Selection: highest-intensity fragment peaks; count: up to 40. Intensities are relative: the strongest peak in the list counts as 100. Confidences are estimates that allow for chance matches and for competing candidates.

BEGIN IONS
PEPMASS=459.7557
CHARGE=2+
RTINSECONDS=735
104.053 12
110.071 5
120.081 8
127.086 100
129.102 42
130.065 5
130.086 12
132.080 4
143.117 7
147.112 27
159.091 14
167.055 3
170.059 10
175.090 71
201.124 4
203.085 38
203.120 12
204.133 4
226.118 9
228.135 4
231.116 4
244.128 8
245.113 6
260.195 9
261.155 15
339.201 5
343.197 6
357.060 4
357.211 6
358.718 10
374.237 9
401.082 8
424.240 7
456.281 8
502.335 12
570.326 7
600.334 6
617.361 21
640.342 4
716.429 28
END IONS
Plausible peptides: {"AMVDKLNK": "99%"}
Modifications: none | Formula: C39H71N11O12S | Monoisotopic mass: 917.5004 Da | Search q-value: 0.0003 | Species: Salmo salar | Neutral mass: 917.497 Da | Residues whose order the peaks leave open: none
Ion assignments: 104.05: imm(M), 129.10: y1-H2O, 130.09: y1-NH3, 147.11: y1, 175.09: a2, 203.09: b2, 203.12: int. MV-CO, 228.14: int. LN, 231.12: int. MV, 244.13: y2-NH3, 261.16: y2, 343.20: int. VDK, 357.21: y3-NH3, 358.72: y6^2, 374.24: y3, 424.24: y7^2, 456.28: int. VDKL, 502.34: y4, 600.33: y5-NH3, 617.36: y5, 640.34: b6-H2O, 716.43: y6

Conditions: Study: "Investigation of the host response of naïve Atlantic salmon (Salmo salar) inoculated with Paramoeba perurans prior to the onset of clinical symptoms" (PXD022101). This sample is of Salmo salar origin. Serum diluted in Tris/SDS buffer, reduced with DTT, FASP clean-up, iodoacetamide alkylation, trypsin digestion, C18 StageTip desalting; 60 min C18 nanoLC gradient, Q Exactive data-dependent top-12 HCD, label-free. Conditions of this sample: material: blood serum. Digestion of the proteins employed trypsin. Run on Q Exactive, fragmented with HCD.